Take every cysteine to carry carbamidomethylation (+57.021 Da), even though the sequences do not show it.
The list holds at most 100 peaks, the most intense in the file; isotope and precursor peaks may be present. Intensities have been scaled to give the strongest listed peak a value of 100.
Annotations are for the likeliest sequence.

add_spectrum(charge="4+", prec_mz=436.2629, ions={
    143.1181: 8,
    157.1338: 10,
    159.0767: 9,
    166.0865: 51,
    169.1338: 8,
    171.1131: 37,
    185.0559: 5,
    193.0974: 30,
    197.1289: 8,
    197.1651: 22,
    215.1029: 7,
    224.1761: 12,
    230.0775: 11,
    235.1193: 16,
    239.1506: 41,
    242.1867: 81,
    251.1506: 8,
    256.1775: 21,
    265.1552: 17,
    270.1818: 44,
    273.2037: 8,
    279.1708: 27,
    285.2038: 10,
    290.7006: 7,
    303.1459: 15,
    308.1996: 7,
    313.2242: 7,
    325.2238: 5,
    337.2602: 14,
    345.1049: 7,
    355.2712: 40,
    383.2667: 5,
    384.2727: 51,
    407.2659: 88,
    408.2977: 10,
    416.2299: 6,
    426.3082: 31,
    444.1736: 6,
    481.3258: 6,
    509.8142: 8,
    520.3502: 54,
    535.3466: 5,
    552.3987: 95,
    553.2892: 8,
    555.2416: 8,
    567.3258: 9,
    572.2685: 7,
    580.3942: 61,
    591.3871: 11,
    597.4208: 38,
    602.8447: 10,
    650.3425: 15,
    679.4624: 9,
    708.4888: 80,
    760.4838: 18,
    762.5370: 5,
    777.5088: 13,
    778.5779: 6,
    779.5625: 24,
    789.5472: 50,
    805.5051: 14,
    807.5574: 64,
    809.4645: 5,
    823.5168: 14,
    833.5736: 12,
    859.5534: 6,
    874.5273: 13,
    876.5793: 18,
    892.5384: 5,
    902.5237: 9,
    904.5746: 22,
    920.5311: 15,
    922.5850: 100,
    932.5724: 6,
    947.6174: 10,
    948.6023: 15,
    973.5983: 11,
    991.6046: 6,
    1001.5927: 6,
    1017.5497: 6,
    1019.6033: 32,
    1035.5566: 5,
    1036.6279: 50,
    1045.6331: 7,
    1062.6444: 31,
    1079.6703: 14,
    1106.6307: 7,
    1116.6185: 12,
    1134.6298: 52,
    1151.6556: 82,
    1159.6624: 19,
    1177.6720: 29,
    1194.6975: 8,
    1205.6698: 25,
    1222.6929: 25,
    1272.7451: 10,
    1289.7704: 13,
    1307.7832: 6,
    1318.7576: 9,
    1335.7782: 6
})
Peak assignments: y1 166.09; y2 279.17; y3 407.27; y4 520.35; y5 591.39; b2 256.18; b3 384.27; b4 481.33; b5 580.39; b5^2 290.70; b6 708.49; b7 807.56; b8 922.59; b8^3 308.20; b9 1036.63; b10 1151.66; b11 1222.69; b12 1335.78; b2-NH3 239.15; b7-H2O 789.55; b8-H2O 904.57; b9-NH3 1019.60; b9-H2O^2 509.81; b10-NH3 1134.63; b10-H2O^2 567.33; b11-NH3 1205.67; b11-H2O^2 602.84; b12-NH3 1318.76; a5 552.40; a7 779.56; a11 1194.70; a12 1307.78; internal-PV-CO 169.13; internal-PV 197.13; internal-VD 215.10; internal-DN 230.08; internal-IK 242.19; internal-RK 285.20; internal-AIK 313.22; internal-KPV 325.22; internal-DND 345.10; internal-IKL 355.27; internal-AIKL 426.31; internal-VDND 444.17
Matches:
1. VRKPVKVDNDAIKLF | 99%
Chemical formula: C80H136N22O21 | Matched intensity: 66% | Measured neutral mass: 1741.022 Da

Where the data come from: The origin of the sample is Caenorhabditis elegans. Sample details: strain: syp-4::ha(ie29); gfp::cosa-1(meIs8); genotype: HA-tagged SYP-4, GFP-tagged COSA-1; material: meiotic nuclei from germline; time: young adult (48 hours after L1); medium: peptone-enriched nematode growth medium with E. coli OP50; treatment: bait: anti-HA antibody (SYP-4::HA); extract: anti-HA immunoprecipitation, in-gel digestion. Digestion was done with chymotrypsin.